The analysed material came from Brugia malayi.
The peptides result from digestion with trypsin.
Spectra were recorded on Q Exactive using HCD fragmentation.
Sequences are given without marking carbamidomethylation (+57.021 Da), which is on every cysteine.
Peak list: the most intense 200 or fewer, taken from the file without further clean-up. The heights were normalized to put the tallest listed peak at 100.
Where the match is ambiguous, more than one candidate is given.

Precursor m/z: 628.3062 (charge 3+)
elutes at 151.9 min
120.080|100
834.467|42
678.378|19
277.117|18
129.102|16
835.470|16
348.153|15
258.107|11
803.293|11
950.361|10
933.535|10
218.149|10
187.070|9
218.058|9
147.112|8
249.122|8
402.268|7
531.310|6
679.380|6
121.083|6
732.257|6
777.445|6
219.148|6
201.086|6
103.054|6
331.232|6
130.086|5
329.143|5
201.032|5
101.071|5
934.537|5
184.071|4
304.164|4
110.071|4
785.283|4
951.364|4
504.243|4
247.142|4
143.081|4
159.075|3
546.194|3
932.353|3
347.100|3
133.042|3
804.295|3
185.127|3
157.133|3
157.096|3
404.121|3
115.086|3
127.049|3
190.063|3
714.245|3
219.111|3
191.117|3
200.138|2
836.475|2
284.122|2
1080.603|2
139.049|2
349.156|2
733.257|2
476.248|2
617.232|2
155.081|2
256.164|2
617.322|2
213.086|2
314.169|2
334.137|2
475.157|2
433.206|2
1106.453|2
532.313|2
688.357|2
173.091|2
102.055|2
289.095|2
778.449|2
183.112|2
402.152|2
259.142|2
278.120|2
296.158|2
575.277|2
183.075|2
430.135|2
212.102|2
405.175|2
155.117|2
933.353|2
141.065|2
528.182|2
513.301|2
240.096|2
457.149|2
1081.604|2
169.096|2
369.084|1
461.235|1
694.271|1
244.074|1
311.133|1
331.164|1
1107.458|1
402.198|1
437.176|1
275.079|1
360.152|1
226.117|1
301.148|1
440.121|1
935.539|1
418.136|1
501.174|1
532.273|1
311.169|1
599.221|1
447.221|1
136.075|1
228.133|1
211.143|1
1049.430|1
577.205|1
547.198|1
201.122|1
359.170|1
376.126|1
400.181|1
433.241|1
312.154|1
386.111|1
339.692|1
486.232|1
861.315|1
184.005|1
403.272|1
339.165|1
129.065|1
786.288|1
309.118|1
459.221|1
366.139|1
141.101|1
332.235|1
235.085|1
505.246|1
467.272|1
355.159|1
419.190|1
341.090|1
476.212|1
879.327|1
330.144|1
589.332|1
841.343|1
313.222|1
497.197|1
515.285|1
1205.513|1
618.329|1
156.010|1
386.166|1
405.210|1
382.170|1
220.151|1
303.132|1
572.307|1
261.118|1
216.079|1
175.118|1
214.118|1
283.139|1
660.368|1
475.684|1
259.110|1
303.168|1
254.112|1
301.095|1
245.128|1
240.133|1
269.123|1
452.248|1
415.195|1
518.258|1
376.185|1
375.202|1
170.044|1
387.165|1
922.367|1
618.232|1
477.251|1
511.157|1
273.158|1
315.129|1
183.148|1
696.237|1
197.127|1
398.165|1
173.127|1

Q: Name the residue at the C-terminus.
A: K, lysine.

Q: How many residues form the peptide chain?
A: The peptide has 19 residues.

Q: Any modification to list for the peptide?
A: None.

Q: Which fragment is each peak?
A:
  147.112 y1 +K
  218.149 y2 +A
  331.232 y3 +L
  402.268 y4 +A
  531.310 y5 +E
  678.378 y6 +F
  339.692 y6^2+
  777.445 y7 +V
  834.467 y8 +G
  933.535 y9 +V
  467.272 y9^2+
  1080.603 y10 +F
  218.058 b2 +GC
  275.079 b3 +G
  404.121 b4 +E
  475.157 b5 +A
  546.194 b6 +A
  617.232 b7 +A
  732.257 b8 +D
  803.293 b9 +A
  950.361 b10 +F
  1049.430 b11 +V
  1106.453 b12 +G
  1205.513 b13 +V
  129.102 y1-H2O
  130.086 y1-NH3
  200.138 y2-H2O
  201.122 y2-NH3
  313.222 y3-H2O
  513.301 y5-H2O
  660.368 y6-H2O
  386.111 b4-H2O
  457.149 b5-H2O
  528.182 b6-H2O
  599.221 b7-H2O
  714.245 b8-H2O
  785.283 b9-H2O
  932.353 b10-H2O
  190.063 a2
  376.126 a4
  922.367 a10
  115.086 internal-AA-CO
  143.081 internal-AA
  157.096 internal-VG
  157.133 internal-AL-CO
  159.075 internal-GE-CO
  173.091 internal-EA-CO
  183.075 internal-EA-H2O
  185.127 internal-AL
  187.070 internal-GE
  191.117 internal-AF-CO
  201.086 internal-EA
  214.118 internal-AAA
  219.111 internal-AF
  219.148 internal-FV-CO
  240.096 internal-GEA-H2O
  247.142 internal-FV
  249.122 internal-FE-CO
  256.164 internal-VGV
  258.107 internal-GEA
  277.117 internal-FE
  296.158 internal-EAL-H2O
  304.164 internal-FVG
  314.169 internal-EAL
  329.143 internal-GEAA
  330.144 internal-FEA-H2O
  334.137 internal-DAF
  347.100 internal-CGE
  348.153 internal-FEA
  375.202 internal-AFVG
  376.185 internal-VFE
  405.175 internal-ADAF
  418.136 internal-CGEA
  433.206 internal-DAFV
  447.221 internal-VFEA
  461.235 internal-FEAL
  102.055 imm(E)
  120.080 imm(F)
  133.042 imm(C(cam))
  121.083 imm(F) M+1
  220.151 internal-FV-CO M+1
  259.110 internal-GEA M+1
  278.120 internal-FE M+1
  332.235 y3 M+1
  349.156 internal-FEA M+1
  403.272 y4 M+1
  532.313 y5 M+1
  547.198 b6 M+1
  618.232 b7 M+1
  679.380 y6 M+1
  733.257 b8 M+1
  778.449 y7 M+1
  786.288 b9-H2O M+1
  804.295 b9 M+1
  835.470 y8 M+1
  836.475 y8 M+2
  933.353 b10-H2O M+1
  934.537 y9 M+1
  935.539 y9 M+2
  951.364 b10 M+1
  1081.604 y10 M+1
  1107.458 b12 M+1

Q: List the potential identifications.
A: {"GCGEAAADAFVGVFEALAK": "almost certain, 99%"}